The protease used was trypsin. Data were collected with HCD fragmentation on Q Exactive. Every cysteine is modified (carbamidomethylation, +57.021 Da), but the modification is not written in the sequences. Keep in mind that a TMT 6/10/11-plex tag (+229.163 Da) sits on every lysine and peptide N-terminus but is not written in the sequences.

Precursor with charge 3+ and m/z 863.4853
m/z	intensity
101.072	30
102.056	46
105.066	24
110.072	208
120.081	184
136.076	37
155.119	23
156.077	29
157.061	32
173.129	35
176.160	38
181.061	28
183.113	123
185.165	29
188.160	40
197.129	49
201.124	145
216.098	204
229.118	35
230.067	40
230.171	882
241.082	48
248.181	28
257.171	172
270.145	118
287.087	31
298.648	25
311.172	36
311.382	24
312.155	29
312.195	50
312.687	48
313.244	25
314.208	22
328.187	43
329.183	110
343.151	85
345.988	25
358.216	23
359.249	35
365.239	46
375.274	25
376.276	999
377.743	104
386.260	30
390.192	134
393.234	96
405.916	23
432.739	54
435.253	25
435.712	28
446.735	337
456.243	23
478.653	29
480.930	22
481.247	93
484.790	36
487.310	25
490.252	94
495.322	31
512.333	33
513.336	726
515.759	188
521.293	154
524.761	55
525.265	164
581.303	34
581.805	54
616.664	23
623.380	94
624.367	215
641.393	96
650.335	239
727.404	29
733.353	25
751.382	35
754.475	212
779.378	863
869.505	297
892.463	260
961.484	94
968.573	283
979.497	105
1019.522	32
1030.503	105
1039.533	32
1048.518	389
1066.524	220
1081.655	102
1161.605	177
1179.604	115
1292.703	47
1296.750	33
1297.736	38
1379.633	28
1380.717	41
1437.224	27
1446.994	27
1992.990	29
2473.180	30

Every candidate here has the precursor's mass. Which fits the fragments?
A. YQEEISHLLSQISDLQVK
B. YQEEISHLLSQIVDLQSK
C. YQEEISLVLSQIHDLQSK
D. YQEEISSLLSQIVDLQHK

D (YQEEISSLLSQIVDLQHK).

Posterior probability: 99%
Fragment matches: 376.276 = y1; 513.336 = y2; 257.171 = y2(2+); 641.393 = y3; 754.475 = y4; 377.743 = y4(2+); 869.505 = y5; 435.253 = y5(2+); 968.573 = y6; 484.790 = y6(2+); 1081.655 = y7; 1296.750 = y9; 393.234 = b1; 521.293 = b2; 650.335 = b3; 779.378 = b4; 892.463 = b5; 979.497 = b6; 1066.524 = b7; 1179.604 = b8; 1292.703 = b9; 359.249 = y1-NH3; 495.322 = y2-H2O; 623.380 = y3-H2O; 624.367 = y3-NH3; 312.687 = y3-NH3(2+); 961.484 = b6-H2O; 1048.518 = b7-H2O; 1161.605 = b8-H2O; 365.239 = a1; 751.382 = a4; 173.129 = int(IS-CO); 183.113 = int(IS-H2O); 201.124 = int(IS); 216.098 = int(SQ); 229.118 = int(DL); 311.172 = int(LSQ-H2O); 314.208 = int(SLL); 328.187 = int(IVD); 329.183 = int(LSQ); 456.243 = int(QIVD); 101.072 = immonium Q; 102.056 = immonium E; 110.072 = immonium H; 136.076 = immonium Y; 230.171 = cleaved tag